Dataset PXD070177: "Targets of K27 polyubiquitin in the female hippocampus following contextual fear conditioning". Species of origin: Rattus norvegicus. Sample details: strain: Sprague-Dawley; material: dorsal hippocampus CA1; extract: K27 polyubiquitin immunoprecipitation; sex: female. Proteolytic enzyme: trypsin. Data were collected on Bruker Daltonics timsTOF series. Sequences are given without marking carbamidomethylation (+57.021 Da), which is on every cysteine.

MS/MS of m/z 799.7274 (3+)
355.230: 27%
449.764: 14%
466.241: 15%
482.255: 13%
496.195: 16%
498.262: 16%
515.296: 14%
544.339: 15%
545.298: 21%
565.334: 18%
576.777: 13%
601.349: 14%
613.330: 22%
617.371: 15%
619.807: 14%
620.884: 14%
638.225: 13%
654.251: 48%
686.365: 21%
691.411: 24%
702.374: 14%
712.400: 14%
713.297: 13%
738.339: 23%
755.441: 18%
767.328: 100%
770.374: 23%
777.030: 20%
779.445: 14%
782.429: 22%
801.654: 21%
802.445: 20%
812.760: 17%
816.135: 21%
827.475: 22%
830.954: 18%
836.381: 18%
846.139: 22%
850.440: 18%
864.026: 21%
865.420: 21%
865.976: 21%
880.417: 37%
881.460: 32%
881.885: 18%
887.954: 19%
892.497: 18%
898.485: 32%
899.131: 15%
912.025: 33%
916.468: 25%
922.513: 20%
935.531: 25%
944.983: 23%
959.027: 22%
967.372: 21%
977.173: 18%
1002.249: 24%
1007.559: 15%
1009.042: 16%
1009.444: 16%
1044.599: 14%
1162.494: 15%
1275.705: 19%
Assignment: LGLALNFSVFYYEILNS[+79.9663]PEK
Reliability: 75%
Next best: anything else (confidence 25%)
Measured neutral mass: 2396.160 Da
Marked peaks:
355.230: 27% b_4
449.764: 14% unassigned
466.241: 15% unassigned
482.255: 13% unassigned
496.195: 16% unassigned
498.262: 16% unassigned
515.296: 14% unassigned
544.339: 15% unassigned
545.298: 21% unassigned
565.334: 18% b_6-NH3
576.777: 13% unassigned
601.349: 14% unassigned
613.330: 22% unassigned
617.371: 15% unassigned
619.807: 14% unassigned
620.884: 14% unassigned
638.225: 13% unassigned
654.251: 48% y_5
686.365: 21% unassigned
691.411: 24% unassigned
702.374: 14% unassigned
712.400: 14% b_7-NH3
713.297: 13% unassigned
738.339: 23% unassigned
755.441: 18% unassigned
767.328: 100% y_6
770.374: 23% unassigned
777.030: 20% unassigned
779.445: 14% unassigned
782.429: 22% y_7-H3PO4
801.654: 21% unassigned
802.445: 20% unassigned
812.760: 17% unassigned
816.135: 21% unassigned
827.475: 22% unassigned
830.954: 18% unassigned
836.381: 18% unassigned
846.139: 22% unassigned
850.440: 18% unassigned
864.026: 21% unassigned
865.420: 21% unassigned
865.976: 21% unassigned
880.417: 37% y_7
881.460: 32% unassigned
881.885: 18% unassigned
887.954: 19% unassigned
892.497: 18% unassigned
898.485: 32% b_9-NH3
899.131: 15% unassigned
912.025: 33% unassigned
916.468: 25% unassigned
922.513: 20% unassigned
935.531: 25% unassigned
944.983: 23% unassigned
959.027: 22% unassigned
967.372: 21% unassigned
977.173: 18% unassigned
1002.249: 24% unassigned
1007.559: 15% unassigned
1009.042: 16% unassigned
1009.444: 16% y_8
1044.599: 14% b_10-H2O
1162.494: 15% unassigned
1275.705: 19% unassigned